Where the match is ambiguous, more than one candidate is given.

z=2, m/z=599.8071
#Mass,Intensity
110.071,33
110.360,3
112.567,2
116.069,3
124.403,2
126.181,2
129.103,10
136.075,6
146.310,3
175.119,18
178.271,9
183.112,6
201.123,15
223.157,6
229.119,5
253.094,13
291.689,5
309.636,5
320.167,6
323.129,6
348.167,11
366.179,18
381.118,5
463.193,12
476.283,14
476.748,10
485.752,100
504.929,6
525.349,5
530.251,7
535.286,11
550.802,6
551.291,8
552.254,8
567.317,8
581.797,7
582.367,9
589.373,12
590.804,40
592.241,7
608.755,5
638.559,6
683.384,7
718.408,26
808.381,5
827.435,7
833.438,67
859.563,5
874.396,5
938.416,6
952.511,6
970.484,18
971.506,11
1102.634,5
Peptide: EVHDEITVTR
Confidence in the match: 0.99
Mods: none | Intensity explained: 64% | Bond coverage: 7 of 9 | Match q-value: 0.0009 | Protein: Structural maintenance of chromosomes protein 2 (SMC2, O95347) | Organism: Homo sapiens | Neutral mass: 1197.600 Da
Identified fragments: 110.071 = Imm-H, 175.119 = y1, 201.123 = a2, 229.119 = b2, 253.094 = int. HD, 348.167 = b3-H2O, 366.179 = b3, 463.193 = b4-H2O, 476.283 = y4, 476.748 = y8-H2O++, 485.752 = y8++, 535.286 = y9++, 589.373 = y5, 590.804 = parent-H2O++, 592.241 = b5-H2O, 718.408 = y6, 833.438 = y7

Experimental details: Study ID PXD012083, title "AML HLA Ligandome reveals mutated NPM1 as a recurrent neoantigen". Species: Homo sapiens. A protease was not used on the sample before the peptides were measured. Fragmentation method: HCD.